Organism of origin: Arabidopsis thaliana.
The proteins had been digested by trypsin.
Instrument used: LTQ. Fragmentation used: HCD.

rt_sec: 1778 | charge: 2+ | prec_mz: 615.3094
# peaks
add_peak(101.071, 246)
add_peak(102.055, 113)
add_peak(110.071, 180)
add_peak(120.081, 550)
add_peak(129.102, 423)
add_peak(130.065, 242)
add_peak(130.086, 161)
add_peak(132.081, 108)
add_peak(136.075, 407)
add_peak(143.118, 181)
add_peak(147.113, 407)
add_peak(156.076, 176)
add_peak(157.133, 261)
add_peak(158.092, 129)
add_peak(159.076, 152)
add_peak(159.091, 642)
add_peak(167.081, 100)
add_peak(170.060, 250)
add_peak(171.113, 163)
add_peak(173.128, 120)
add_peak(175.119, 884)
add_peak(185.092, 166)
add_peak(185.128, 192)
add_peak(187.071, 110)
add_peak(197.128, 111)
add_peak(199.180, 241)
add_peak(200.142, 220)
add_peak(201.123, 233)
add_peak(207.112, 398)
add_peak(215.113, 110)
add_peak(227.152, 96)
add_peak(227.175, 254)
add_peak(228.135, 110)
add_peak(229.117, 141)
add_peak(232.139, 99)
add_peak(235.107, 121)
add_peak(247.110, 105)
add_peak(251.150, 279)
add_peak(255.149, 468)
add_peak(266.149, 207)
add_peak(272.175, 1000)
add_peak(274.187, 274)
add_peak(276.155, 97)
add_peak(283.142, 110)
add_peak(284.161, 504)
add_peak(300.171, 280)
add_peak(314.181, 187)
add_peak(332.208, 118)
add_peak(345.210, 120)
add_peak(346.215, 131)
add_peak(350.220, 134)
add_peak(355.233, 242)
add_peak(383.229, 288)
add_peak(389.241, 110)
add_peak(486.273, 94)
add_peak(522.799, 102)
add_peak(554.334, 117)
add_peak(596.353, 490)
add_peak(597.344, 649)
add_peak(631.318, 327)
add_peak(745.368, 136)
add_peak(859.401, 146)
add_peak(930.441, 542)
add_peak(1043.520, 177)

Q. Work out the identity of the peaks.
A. 147.11 -> y1 +K; 631.32 -> y5; 745.37 -> y6 +N; 859.40 -> y7 +N; 930.44 -> y8 +A; 1043.52 -> y9 +L; 300.17 -> b2 +WL; 129.10 -> y1-H2O; 130.09 -> y1-NH3; 272.18 -> a2; 159.09 -> W immonium

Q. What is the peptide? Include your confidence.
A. WLANNPNSWK, probability 99%

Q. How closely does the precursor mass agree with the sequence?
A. Error in ppm: +4.3 (calculated m/z 615.3067).

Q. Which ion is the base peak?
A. Identity of m/z 272.175: a2 - the first 2 residues (WL), charge 1+, minus CO.

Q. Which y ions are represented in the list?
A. y1, y5, y6, y7, y8 and y9.